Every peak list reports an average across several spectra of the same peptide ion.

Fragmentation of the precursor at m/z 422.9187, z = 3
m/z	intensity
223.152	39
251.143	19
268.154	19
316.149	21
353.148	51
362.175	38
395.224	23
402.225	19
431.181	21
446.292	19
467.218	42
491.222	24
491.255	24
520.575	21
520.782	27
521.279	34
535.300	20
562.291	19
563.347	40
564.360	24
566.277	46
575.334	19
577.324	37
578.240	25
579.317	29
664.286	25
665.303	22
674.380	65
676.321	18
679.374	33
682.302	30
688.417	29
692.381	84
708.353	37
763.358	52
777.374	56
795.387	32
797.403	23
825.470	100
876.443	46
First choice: LLSQHLESVIK
Confidence in the match: 99%
Modifications: none
Matched intensity: 32%
Assigned peaks:
223.152	39	unassigned
251.143	19	unassigned
268.154	19	unassigned
316.149	21	int ESV
353.148	51	int SQH
362.175	38	unassigned
395.224	23	unassigned
402.225	19	unassigned
431.181	21	unassigned
446.292	19	y4
467.218	42	int HLES
491.222	24	unassigned
491.255	24	unassigned
520.575	21	unassigned
520.782	27	y9 2+
521.279	34	y9 2+ isotope
535.300	20	unassigned
562.291	19	b5-NH3
563.347	40	unassigned
564.360	24	unassigned
566.277	46	unassigned
575.334	19	y5
577.324	37	y10 2+
578.240	25	unassigned
579.317	29	b5
664.286	25	unassigned
665.303	22	unassigned
674.380	65	unassigned
676.321	18	unassigned
679.374	33	unassigned
682.302	30	unassigned
688.417	29	y6
692.381	84	unassigned
708.353	37	unassigned
763.358	52	unassigned
777.374	56	unassigned
795.387	32	unassigned
797.403	23	unassigned
825.470	100	y7
876.443	46	unassigned

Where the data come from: Taxon: Zea mays. Acquired with CID fragmentation.